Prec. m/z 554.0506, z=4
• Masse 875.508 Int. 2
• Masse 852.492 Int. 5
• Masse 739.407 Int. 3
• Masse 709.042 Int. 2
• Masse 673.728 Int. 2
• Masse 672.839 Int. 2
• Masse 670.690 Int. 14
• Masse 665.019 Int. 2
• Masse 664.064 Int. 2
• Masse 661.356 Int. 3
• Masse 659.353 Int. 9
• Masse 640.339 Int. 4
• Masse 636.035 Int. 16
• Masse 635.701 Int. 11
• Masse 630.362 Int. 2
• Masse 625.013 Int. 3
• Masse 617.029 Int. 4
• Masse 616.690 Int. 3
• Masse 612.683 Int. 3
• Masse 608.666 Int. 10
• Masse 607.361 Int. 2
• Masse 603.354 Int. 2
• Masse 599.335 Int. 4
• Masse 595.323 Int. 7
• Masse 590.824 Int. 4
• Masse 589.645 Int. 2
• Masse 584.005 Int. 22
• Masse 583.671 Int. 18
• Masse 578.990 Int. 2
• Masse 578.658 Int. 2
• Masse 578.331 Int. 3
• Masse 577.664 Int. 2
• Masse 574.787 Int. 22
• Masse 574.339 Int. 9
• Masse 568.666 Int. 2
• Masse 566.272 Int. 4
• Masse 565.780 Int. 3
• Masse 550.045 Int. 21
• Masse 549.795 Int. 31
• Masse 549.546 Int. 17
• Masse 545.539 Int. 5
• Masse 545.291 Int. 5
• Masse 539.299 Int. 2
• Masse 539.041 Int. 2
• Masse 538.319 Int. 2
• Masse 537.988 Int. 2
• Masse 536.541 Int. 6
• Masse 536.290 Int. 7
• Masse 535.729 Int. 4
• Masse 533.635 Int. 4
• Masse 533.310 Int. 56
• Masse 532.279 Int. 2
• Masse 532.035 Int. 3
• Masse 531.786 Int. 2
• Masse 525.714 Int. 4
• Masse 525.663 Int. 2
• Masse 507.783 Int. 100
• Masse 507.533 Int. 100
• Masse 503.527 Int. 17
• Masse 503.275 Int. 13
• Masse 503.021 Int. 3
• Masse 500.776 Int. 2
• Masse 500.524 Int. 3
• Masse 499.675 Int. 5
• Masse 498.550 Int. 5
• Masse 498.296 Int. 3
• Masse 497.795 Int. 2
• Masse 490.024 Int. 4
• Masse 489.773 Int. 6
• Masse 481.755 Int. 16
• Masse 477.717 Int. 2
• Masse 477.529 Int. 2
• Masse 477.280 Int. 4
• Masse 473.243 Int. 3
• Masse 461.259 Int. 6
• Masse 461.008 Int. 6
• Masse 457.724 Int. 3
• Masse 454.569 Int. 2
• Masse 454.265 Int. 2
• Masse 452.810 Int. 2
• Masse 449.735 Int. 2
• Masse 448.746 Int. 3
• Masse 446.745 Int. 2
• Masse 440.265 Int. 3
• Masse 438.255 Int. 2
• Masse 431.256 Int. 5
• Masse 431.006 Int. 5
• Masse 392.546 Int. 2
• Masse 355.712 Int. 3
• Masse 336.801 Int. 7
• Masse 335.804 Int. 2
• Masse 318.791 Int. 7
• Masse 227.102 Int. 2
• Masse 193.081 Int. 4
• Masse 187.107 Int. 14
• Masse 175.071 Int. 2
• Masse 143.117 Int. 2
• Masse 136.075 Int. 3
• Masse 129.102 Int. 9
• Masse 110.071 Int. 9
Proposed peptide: ADHRFLRHDGRLVARPEPA
Estimated confidence: very likely
Other candidates: none
PTMs: none
Chemical formula: C96H153N35O26
Error: +0.3 ppm
Intensity explained: 54%
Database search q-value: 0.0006
Species: Homo sapiens
Stretches of unproven order: H3-R4, F5-R7, G10-R11, A14-E17, P18-A19
Peak assignments: {"y2": 187.107, "y6": 640.339, "y7": 739.407, "y8": 852.492, "y10^2": 533.310, "y11^2": 590.824, "y12^2": 659.353, "y15^3": 578.658, "y17^4": 507.533, "y18^4": 536.290, "b7^2": 448.746, "b9^2": 574.787, "b11^3": 454.569, "b9-18^2": 565.780, "b9-17^2": 566.272, "b11-17^2": 672.839, "parent-18^4": 549.546, "parent-17^4": 549.795, "imm. H": 110.071, "y17^4 M+1": 507.783, "y18^4 M+1": 536.541, "parent-17^4 M+1": 550.045, "y15^3 M+1": 578.990}

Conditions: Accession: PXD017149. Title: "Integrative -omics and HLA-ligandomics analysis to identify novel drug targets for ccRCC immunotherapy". The biological material was derived from Homo sapiens. HLA ligandomics of clear cell renal cell carcinoma tumors, paired non-tumor kidney tissue and benign tissues was used to find tumor-exclusive HLA-presented peptides. These were intersected with ccRCC-enriched pathway genes from transcriptomics to propose immunotherapy targets. Recorded for this sample: material: tumor tissue; clinical group: clear cell renal cell carcinoma; extract: HLA class II peptides (Tü39 and L243 immunoprecipitation). Note that the peptides were measured with no protease digestion. The measurements used LTQ Orbitrap as the mass spectrometer and HCD for fragmentation.